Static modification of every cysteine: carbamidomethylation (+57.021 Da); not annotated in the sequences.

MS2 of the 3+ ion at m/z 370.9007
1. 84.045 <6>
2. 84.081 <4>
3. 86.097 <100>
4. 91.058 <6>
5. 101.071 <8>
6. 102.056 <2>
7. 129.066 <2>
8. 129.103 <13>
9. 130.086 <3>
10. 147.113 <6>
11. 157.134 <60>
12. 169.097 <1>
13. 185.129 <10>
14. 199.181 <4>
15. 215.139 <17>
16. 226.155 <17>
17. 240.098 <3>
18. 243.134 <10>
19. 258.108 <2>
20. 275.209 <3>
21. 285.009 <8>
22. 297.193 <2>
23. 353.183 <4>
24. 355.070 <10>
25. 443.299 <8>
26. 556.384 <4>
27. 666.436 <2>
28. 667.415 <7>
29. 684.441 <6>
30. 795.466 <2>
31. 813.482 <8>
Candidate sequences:
- AIIEQLAPKK [very strong, 99%]
PTMs: none
Molecular formula: C51H91N13O14
Precursor error: -0.5 ppm
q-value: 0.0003
Neutral mass: 1109.680 Da
Ion assignments:
- 84.045: E-H2O immonium
- 84.081: K-NH3 immonium
- 86.097: L/I immonium
- 101.071: Q immonium
- 102.056: E immonium
- 129.103: y1-H2O
- 130.086: y1-NH3
- 147.113: y1
- 157.134: a2
- 169.097: internal AP
- 185.129: b2
- 215.139: internal IE-CO
- 226.155: internal PK
- 240.098: internal EQ-H2O
- 243.134: internal IE
- 258.108: internal EQ
- 275.209: y2
- 297.193: internal APK
- 443.299: y4
- 556.384: y5
- 667.415: y6-NH3
- 684.441: y6
- 795.466: y7-H2O
- 813.482: y7

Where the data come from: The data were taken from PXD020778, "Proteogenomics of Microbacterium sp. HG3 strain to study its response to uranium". Organism: Microbacterium sp. The sample: strain: HG3. Proteolysis: trypsin. The measurements were made on Q Exactive HF.